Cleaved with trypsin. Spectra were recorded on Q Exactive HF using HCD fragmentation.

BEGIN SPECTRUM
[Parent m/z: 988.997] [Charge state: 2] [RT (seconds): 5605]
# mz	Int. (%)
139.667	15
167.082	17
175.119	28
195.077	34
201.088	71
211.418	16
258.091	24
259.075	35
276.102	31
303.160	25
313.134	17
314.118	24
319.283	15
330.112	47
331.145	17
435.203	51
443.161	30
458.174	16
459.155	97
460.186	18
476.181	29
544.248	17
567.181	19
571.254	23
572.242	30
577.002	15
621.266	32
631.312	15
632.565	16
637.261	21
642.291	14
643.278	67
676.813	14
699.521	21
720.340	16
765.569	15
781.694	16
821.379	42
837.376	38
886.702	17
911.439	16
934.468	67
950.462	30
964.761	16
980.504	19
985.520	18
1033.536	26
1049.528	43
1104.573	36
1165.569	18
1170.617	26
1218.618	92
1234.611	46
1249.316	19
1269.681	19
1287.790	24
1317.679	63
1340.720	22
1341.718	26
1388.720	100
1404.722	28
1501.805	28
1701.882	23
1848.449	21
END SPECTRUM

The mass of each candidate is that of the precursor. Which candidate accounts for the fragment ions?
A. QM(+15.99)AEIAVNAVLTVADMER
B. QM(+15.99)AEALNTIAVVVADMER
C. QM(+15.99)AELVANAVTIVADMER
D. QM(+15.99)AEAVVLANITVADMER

A
Matching the b and y ions to the spectrum gives 15 for A, 9 for B, 13 for C and 10 for D.

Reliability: 99%
Assigned peaks: {"y1": 175.12, "int(AE)": 201.09, "b2-H2O": 258.09, "b2-NH3": 259.08, "b2": 276.10, "b3-NH3": 330.11, "y3": 435.20, "b4-H2O": 458.17, "b4-NH3": 459.16, "b4": 476.18, "b5-H2O": 571.25, "b5-NH3": 572.24, "y5": 621.27, "b6-H2O": 642.29, "b6-NH3": 643.28, "y6": 720.34, "y7": 821.38, "y8": 934.47, "y9": 1033.54, "y10": 1104.57, "y11": 1218.62, "y12": 1317.68, "y13": 1388.72, "y14": 1501.81, "y16": 1701.88}